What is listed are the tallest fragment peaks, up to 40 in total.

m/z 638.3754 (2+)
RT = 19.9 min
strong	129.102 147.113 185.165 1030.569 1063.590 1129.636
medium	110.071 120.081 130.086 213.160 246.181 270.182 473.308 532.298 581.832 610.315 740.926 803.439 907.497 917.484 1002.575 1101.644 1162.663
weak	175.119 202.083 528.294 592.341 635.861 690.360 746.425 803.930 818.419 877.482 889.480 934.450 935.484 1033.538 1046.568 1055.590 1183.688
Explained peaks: 147.11 is y1, 246.18 is y2, 473.31 is y5, 907.50 is y8, 1063.59 is y10, 532.30 is y10^2, 1162.66 is y11, 581.83 is y11^2, 213.16 is b2, 270.18 is b3, 803.44 is b7, 917.48 is b9, 1030.57 is b10, 1129.64 is b11, 129.10 is y1-18, 130.09 is y1-17, 889.48 is y8-18, 1046.57 is y10-17, 185.17 is a2, 1002.58 is a10, 1101.64 is a11
Candidate: IVGVYRDGGLVK
Estimated confidence: firm, 99%
Modified residues: none | Theoretical neutral mass: 1274.7347 Da | Error: +1.2 ppm | Intensity explained: 80% | Bonds covered: 8 of 11 | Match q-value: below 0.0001 | Protein: 30S ribosomal protein S1 (Amuc_0247, B2UME1) | Taxon: Akkermansia muciniphila | Order taken from the database: Y5-D7

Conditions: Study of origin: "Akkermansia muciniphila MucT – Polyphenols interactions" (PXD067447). Sample origin: Akkermansia muciniphila ATCC BAA-835. Digest: trypsin. Mass spectrometer Orbitrap Exploris 480, fragmentation HCD.